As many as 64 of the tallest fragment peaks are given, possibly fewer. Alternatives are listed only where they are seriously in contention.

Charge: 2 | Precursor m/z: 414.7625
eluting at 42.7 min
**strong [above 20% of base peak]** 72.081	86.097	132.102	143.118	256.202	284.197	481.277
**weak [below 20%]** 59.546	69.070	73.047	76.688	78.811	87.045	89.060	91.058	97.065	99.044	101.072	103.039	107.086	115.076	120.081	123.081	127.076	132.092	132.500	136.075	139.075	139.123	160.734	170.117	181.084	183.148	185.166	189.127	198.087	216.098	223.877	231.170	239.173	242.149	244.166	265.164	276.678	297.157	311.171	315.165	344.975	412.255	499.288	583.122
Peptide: [Carbamidomethyl]-LLQSVVI
How sure: low
Interpreted peaks: 72.081 -> immonium V, 86.097 -> immonium L/I, 101.072 -> immonium Q, 132.102 -> y1, 143.118 -> a1, 198.087 -> QS-H2O internal, 216.098 -> QS internal, 231.170 -> y2, 242.149 -> LQ internal, 256.202 -> a2, 284.197 -> b2, 297.157 -> QSV-H2O internal, 315.165 -> QSV internal, 412.255 -> b3, 481.277 -> b4-H2O, 499.288 -> b4

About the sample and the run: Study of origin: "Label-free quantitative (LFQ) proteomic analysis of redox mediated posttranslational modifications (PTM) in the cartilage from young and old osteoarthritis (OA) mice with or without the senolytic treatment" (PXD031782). Organism: Mus musculus. Conditions of this sample: strain: C57BL/6; material: knee joint cartilage; health: osteoarthritis (anterior cruciate ligament transection). Protease for the digest: trypsin. Spectra were acquired on Q Exactive HF.